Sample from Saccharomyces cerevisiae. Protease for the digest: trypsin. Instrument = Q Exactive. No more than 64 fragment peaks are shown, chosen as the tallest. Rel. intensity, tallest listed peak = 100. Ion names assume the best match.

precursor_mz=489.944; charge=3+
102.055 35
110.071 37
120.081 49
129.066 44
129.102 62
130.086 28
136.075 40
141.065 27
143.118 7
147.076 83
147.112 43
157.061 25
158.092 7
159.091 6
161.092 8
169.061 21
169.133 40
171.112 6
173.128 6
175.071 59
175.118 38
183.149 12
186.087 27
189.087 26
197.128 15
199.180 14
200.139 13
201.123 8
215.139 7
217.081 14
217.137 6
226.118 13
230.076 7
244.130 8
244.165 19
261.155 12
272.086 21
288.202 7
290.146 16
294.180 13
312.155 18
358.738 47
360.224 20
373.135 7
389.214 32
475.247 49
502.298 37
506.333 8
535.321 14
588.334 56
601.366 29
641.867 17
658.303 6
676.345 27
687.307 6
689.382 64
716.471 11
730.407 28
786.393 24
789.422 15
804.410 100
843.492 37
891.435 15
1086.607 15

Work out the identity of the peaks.
b9-NH3++	475.247
y1	175.118
y4	502.298
y7	843.492
immonium E	102.055
y3	389.214
y5	601.366
y6	730.407
b2	186.087
b2-NH3	169.061
int. PVD	312.155
y11++	641.867
y2	290.146
y9	1086.607
a2	158.092

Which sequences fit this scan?
ANPVDKLEVIVDR (prob. 0.99)